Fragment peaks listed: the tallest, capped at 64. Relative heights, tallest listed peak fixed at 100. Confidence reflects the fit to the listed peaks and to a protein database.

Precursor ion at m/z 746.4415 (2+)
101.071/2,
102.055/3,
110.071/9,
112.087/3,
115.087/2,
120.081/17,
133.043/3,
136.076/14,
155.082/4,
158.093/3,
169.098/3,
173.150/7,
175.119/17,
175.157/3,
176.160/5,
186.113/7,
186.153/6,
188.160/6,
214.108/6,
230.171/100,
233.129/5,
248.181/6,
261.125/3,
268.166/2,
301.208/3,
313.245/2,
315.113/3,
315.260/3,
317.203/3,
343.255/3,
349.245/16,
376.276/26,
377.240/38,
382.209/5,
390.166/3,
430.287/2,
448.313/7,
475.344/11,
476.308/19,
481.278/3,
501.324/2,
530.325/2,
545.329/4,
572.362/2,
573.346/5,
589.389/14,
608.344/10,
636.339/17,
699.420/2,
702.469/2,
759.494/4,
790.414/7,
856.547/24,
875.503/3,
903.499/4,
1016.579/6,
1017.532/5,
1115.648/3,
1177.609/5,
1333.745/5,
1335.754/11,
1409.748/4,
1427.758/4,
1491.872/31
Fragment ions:
| m/z | ion |
|---|---|
| 120.081 | imm(F) |
| 133.043 | imm(C(cam)) |
| 155.082 | internal-PG |
| 230.171 | tag ion |
| 268.166 | internal-PGI |
| 315.113 | internal-C[+57.0215]PG |
| 349.245 | a1 |
| 376.276 | y1 |
| 377.240 | b1 |
| 382.209 | internal-PGIN |
| 448.313 | a2 |
| 475.344 | y2 |
| 476.308 | b2 |
| 481.278 | internal-PGINV |
| 572.362 | y3-NH3 |
| 589.389 | y3 |
| 608.344 | a3 |
| 636.339 | b3 |
| 702.469 | y4 |
| 759.494 | y5 |
| 790.414 | b5 |
| 856.547 | y6 |
| 875.503 | a6 |
| 903.499 | b6 |
| 1016.579 | y7 |
| 1017.532 | b7 |
| 1115.648 | y8 |
| 1491.872 | precursor |
Best match: [+229.1629]-FVC[+57.0215]PGINVK[+229.1629]
Match confidence: high
Modified residues: a TMT 6/10/11-plex tag on the N-terminus, carbamidomethylation on C3 and a TMT 6/10/11-plex tag on K9 | Share of listed intensity explained: 69% | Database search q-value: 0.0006

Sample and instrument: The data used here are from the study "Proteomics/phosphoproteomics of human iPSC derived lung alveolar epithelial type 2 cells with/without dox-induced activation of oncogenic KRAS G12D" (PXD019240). Sample from Homo sapiens. Sample details: strain: iPSC line with NKX2-1 GFP and SFTPC tdTomato reporters; material: iPSC-derived alveolar epithelial type 2 cells; genotype: doxycycline-inducible KRAS G12D in AAVS1; extract: whole proteome; tmt mix: doxycycline vs vehicle. Digestion protease: trypsin. Measurements were performed with Q Exactive HF-X as the instrument. Note that fragments of known charge are reported as if singly charged.